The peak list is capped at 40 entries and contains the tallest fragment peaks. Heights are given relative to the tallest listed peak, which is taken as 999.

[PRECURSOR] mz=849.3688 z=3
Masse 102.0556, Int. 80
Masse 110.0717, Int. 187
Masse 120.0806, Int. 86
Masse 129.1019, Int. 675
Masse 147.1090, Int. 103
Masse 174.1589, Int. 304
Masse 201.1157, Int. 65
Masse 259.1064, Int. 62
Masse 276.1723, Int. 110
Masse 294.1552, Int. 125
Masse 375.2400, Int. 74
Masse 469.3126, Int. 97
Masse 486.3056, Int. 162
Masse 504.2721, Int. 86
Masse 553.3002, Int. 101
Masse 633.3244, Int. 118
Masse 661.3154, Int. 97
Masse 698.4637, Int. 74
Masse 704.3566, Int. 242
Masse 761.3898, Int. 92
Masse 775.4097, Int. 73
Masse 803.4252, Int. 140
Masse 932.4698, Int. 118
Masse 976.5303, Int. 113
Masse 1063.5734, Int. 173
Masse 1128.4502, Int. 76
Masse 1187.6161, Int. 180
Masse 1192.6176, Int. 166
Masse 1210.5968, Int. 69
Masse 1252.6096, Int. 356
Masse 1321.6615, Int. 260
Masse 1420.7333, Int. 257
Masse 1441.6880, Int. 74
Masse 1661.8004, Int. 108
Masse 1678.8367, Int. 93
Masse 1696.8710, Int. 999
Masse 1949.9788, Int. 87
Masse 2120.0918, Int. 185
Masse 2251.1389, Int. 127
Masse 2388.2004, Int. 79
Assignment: ALDPENDDEELDEEEVAELESR 90%
Error: +0.7 ppm
Intensity explained: 13%
Residues the ladder does not order: A1-E10, L11-E14, L19-R22
Identified fragments: y4 504.27, y5 633.32, y6 704.36, y7 803.43, y8 932.47, b10 1128.45, immonium E 102.06

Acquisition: The proteins had been digested by trypsin.